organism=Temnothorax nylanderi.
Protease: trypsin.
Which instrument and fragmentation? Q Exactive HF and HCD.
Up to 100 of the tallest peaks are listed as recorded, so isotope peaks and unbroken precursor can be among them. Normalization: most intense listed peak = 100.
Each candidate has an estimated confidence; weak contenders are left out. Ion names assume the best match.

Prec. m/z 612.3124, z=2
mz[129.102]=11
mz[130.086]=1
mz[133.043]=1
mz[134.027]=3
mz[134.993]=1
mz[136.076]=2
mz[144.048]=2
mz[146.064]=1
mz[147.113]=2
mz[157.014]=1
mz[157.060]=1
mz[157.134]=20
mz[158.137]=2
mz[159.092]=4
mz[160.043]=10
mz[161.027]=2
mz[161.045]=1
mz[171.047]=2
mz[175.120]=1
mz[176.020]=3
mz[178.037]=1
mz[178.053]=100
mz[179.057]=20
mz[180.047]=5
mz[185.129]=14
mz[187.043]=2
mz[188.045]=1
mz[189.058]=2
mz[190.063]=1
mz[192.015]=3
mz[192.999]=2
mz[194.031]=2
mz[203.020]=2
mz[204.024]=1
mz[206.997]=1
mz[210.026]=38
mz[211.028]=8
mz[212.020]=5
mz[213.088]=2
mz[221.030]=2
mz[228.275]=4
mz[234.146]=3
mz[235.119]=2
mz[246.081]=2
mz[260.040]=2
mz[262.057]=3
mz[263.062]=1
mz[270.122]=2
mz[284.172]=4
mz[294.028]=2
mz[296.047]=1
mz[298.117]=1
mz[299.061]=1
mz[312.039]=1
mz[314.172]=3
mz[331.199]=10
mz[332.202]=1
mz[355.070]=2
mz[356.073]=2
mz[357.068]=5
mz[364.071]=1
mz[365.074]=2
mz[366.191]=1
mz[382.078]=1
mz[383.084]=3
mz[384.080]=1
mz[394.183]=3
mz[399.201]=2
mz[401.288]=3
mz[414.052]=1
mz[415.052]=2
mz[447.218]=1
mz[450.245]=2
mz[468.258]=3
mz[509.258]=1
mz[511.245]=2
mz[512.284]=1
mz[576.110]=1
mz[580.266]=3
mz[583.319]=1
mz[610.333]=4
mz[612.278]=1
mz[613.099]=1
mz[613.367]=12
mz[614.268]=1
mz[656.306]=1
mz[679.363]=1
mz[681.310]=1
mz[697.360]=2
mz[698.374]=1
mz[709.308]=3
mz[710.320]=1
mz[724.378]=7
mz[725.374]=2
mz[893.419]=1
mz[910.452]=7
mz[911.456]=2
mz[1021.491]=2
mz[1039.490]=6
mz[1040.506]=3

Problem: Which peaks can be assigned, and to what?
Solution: 147.113 [y1+], 234.146 [y2+], 331.199 [y3+], 468.258 [y4+], 610.333 [y6+], 724.378 [y7+], 910.452 [y8+], 1039.490 [y9+], 185.129 [b2+], 314.172 [b3+], 447.218 [b8++], 129.102 [y1-H2O+], 130.086 [y1-NH3+], 450.245 [y4-H2O+], 1021.491 [y9-H2O+], 511.245 [y9-H2O++], 157.134 [a2+], 394.183 [internal-NAAH], 159.092 [imm. W], 158.137 [a2+ isotope], 332.202 [y3+ isotope], 911.456 [y8+ isotope]

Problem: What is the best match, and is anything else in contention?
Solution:
- ALEWNAAHPSK (99%)